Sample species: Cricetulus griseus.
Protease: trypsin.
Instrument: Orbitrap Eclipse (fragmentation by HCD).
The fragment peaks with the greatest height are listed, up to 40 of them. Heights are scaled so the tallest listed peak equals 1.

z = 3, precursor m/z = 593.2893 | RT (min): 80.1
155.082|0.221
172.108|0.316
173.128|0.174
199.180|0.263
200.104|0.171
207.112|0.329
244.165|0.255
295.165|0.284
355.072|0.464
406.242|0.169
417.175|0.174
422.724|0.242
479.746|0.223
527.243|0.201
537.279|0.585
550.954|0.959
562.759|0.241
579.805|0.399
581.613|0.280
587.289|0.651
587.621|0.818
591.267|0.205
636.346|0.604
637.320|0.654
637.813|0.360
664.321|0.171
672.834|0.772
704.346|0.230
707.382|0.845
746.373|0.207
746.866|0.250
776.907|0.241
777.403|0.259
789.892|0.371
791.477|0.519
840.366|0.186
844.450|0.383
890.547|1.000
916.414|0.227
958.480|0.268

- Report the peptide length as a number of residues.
  17 amino acid residues.

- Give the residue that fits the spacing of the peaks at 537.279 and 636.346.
  The gap equals 99.067 and corresponds to valine (V), which has a residue mass of 99.068.

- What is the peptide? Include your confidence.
  QASFADSLNHAVGFASR
Probability correct: 99%

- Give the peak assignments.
  172.108 is a2, 200.104 is b2, 417.175 is b4-NH3, 422.724 is y8²⁺, 479.746 is y9²⁺, 527.243 is b10-H2O²⁺, 537.279 is y5, 562.759 is b11-H2O²⁺, 579.805 is y11²⁺, 587.289 is precursor-H2O³⁺, 587.621 is precursor-NH3³⁺, 636.346 is y6, 637.320 is y12²⁺, 664.321 is y13-NH3²⁺, 672.834 is y13²⁺, 707.382 is y7, 746.373 is y14²⁺, 789.892 is y15²⁺, 844.450 is y8, 916.414 is b9-H2O, 958.480 is y9